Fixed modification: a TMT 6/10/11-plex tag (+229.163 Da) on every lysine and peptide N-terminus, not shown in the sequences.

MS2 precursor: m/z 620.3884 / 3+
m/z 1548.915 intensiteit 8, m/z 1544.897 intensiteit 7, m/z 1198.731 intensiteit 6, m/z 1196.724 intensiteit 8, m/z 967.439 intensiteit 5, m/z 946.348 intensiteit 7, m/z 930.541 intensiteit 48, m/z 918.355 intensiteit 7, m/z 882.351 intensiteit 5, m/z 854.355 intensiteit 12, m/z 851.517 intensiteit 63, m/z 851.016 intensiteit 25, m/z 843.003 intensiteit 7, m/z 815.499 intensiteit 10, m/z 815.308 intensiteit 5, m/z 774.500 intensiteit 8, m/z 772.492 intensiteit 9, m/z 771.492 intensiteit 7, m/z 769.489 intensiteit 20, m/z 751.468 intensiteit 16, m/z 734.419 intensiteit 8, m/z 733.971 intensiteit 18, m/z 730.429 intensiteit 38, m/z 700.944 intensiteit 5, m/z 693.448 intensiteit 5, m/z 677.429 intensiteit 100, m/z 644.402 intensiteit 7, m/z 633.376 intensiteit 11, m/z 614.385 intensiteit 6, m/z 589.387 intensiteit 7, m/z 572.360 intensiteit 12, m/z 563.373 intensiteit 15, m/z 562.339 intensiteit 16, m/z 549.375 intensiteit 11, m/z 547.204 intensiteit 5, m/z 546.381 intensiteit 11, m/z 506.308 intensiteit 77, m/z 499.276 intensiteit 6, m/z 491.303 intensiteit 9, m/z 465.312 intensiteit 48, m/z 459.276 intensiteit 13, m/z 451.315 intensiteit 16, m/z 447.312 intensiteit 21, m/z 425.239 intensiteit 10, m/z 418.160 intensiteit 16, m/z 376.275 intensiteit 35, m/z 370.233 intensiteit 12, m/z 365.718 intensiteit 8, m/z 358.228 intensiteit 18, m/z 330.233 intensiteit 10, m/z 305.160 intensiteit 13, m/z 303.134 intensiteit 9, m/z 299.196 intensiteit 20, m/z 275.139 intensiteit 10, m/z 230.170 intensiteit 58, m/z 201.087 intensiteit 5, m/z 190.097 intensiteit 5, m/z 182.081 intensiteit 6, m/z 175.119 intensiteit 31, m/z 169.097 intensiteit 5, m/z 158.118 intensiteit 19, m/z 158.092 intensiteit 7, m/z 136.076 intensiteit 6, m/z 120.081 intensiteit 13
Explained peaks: y1 = 175.119, y4 = 506.308, y6 = 734.419, y8 = 930.541, y9++ = 644.402, y10++ = 700.944, y11++ = 751.468, b1 = 358.228, b2 = 459.276, b3 = 572.360, b4++ = 465.312, b6++ = 563.373, b8++ = 677.429, b9++ = 733.971, b10++ = 769.489, y1-NH3 = 158.092, y2-NH3 = 305.160, a1 = 330.233, p-H2O+++ = 614.385, int PVID = 425.239, imm(F) = 120.081, cleaved tag = 230.170
Match: QTLKPVIDIAFR - 0.99
PTMs: only the fixed ones; Calculated monoisotopic mass: 1858.1446 Da; Cleavages seen: 9 of 11; Source protein: Protein crumbs (crb, P10040); Location: 1575-1586; Measured neutral mass: 1858.143 Da; Residues the ladder does not order: P5-V6, I7-D8

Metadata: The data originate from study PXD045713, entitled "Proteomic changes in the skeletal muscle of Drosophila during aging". The analysed material came from Drosophila melanogaster. Digested with trypsin. Mass spectrometer Orbitrap Fusion, fragmentation HCD.